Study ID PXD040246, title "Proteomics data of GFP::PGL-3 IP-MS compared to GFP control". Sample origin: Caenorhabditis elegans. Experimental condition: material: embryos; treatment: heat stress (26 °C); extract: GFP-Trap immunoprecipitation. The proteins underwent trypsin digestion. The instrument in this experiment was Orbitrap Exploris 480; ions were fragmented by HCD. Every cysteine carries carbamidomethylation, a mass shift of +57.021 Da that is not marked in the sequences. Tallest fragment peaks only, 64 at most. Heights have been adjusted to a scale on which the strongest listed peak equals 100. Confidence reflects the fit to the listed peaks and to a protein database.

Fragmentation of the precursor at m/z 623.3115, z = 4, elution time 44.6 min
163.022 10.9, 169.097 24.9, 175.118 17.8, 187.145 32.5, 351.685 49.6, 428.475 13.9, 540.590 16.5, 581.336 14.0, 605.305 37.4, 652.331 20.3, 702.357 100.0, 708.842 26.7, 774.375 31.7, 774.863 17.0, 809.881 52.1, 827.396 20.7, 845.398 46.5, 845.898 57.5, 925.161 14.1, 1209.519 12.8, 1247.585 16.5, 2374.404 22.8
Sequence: GTHGDCHALRPTLMAAVPAIMDR 90%
Elemental formula: C104H172N34O31S3
Calculated mass: 2489.2090 Da
Explained intensity: 63%
Protein: long-chain-fatty-acid--CoA ligase (acs-4, Q20121)
Location: 376-398
Assignments: 169.097 internal PA, 175.118 y1, 351.685 y6^2+, 605.305 y5, 702.357 y6, 708.842 b13^2+, 809.881 b15^2+, 845.398 b16^2+, 845.898 b16^2+ isotope